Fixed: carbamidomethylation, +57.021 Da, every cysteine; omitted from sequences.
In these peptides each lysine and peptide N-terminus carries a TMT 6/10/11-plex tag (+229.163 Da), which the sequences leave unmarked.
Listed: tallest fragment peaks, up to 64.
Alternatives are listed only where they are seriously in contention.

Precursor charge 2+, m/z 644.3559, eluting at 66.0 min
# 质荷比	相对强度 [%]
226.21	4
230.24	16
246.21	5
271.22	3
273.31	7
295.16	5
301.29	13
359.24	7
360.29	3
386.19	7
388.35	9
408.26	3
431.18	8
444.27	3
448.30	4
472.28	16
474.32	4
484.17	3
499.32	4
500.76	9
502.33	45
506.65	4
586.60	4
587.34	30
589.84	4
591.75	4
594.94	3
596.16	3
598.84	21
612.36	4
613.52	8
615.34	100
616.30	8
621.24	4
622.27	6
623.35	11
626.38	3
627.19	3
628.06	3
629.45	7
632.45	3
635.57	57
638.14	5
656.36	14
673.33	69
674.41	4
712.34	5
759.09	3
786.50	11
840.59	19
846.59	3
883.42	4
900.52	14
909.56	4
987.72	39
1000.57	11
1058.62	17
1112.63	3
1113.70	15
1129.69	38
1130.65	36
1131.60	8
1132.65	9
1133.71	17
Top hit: ASNIPQCLR
Certainty: 99%
Competing matches: none close
Mods: only the fixed ones
Precursor mass error: +0.4 ppm
Matched intensity: 57%
Bonds covered: 8 of 8
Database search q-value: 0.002
Protein's organism: Paratrimastix pyriformis
Peptide ends: one end was not made by the enzyme
Stretches of unproven order: none
What each peak is: b(4) at 615.34 | y(5) at 673.33 | precursor-H2O²⁺ at 635.57 | b(3) at 502.33 | y(8) at 987.72 | b(6) at 840.59 | b(8) at 1113.70 | y(5)-NH3 at 656.36 | y(7) at 900.52 | b(1) at 301.29 | y(6) at 786.50 | b(7) at 1000.57 | b(2) at 388.35 | y(3)-NH3 at 431.18 | b(4) iso1 at 616.30 | a(1) at 273.31 | b(5) at 712.34 | a(3) at 474.32 | y(5) iso1 at 674.41 | y(3) at 448.30 | y(7)-NH3 at 883.42 | y(2)-NH3 at 271.22

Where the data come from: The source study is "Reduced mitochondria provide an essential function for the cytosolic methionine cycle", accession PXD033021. Sample source (organism): Paratrimastix pyriformis. Sample details: material: cells; tmt channels: differential centrifugation subcellular fractions (LOPIT). Digestion of the proteins employed trypsin. Fragmentation was carried out by CID, with Orbitrap Fusion as the instrument. Fragments were measured at unit resolution, so match them within 0.5 m/z.